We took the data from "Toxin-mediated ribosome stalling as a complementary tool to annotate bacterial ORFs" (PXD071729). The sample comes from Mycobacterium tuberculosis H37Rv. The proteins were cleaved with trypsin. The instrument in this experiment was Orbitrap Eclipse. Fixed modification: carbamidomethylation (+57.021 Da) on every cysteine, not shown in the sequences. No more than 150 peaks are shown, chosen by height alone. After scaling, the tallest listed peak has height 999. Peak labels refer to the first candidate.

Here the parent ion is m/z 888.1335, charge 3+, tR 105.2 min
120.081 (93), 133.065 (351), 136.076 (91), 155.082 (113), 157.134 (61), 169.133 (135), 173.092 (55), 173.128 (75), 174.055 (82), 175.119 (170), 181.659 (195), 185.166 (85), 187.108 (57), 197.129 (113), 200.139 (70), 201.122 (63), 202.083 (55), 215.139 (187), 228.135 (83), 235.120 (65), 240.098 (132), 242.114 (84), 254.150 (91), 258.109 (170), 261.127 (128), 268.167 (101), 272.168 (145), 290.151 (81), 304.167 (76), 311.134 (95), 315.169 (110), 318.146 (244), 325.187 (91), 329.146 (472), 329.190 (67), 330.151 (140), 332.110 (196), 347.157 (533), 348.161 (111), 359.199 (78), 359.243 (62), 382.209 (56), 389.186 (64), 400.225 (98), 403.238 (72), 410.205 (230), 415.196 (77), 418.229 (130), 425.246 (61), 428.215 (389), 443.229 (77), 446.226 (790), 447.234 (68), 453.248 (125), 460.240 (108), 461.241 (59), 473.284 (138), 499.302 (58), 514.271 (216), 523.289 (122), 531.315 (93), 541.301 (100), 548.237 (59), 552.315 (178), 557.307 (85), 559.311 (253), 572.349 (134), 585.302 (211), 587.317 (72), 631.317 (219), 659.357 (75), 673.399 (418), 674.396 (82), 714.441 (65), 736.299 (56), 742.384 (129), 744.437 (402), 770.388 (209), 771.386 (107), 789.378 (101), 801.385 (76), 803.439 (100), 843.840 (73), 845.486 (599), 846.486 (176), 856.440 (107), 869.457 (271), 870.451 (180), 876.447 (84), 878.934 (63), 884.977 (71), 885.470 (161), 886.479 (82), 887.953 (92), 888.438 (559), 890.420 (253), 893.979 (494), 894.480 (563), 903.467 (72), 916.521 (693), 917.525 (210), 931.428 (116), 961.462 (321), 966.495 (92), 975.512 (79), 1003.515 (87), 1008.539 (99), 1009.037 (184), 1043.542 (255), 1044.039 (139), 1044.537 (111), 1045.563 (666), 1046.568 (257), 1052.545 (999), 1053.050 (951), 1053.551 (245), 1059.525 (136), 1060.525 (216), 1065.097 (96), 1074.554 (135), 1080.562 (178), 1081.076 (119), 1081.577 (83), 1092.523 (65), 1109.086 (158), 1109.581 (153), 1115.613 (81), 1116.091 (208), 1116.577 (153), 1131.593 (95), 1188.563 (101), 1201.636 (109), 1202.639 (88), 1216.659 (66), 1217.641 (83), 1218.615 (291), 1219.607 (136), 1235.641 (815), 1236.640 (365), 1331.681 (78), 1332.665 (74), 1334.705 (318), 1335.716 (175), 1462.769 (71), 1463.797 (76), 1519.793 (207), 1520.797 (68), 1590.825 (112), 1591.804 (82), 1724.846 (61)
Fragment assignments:
Y immonium	136.08
internal PG	155.08
internal PV-CO	169.13
internal TA	173.09
internal TV-CO	173.13
y1	175.12
internal PV	197.13
internal QV-CO	200.14
internal TV	201.12
internal QV	228.14
b3-H2O	258.11
internal IPG	268.17
internal VW[+3.9949]	290.15
internal TVN	315.17
internal PGY	318.15
internal PVAG	325.19
b4-H2O	329.15
b4-H2O iso1	330.15
b4	347.16
b4 iso1	348.16
y3	359.24
internal PGYP	415.20
a5	418.23
b5-H2O	428.22
b5	446.23
internal PVAGQ	453.25
y4	473.28
internal PGYPV	514.27
y10 2+	523.29
a6	531.32
b6-H2O	541.30
internal PVAGQV	552.32
b6	559.31
y5	572.35
internal PGYPVA	585.30
y6	673.40
y7	744.44
y8	845.49
y8 iso1	846.49
b9	876.45
y17-H2O 2+	884.98
y17-NH3 2+	885.47
y17 2+	893.98
y17 2+ iso1	894.48
y9	916.52
y9 iso1	917.53
y18-H2O 2+	966.50
y18 2+	975.51
y20-H2O 2+	1043.54
y20-H2O 2+ iso1	1044.04
y20-H2O 2+ iso2	1044.54
y10	1045.56
y10 iso1	1046.57
y20 2+	1052.55
y20 2+ iso1	1053.05
y20 2+ iso2	1053.55
y21 2+	1109.09
y21 2+ iso1	1109.58
y11-H2O	1217.64
y11-NH3	1218.62
y11	1235.64
y11 iso1	1236.64
y12	1334.71
y12 iso1	1335.72
y13	1462.77
y14	1519.79
y14 iso1	1520.80
y15	1590.83
Candidates, best first:
  SSTAVIPGYPVAGQVW[+3.9949]EATATVNAIR, probability 90%
Mods: oxidation to kynurenine on W16; Elemental formula: C118H188N32O38; Explained intensity: 63%; Backbone bonds with an ion: 19 of 25; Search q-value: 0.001; From protein: Immunogenic protein MPT63 (mpt63, P9WIP1); Residues the ladder does not order: S1-A4, P7-G8, P10-V11, A24-I25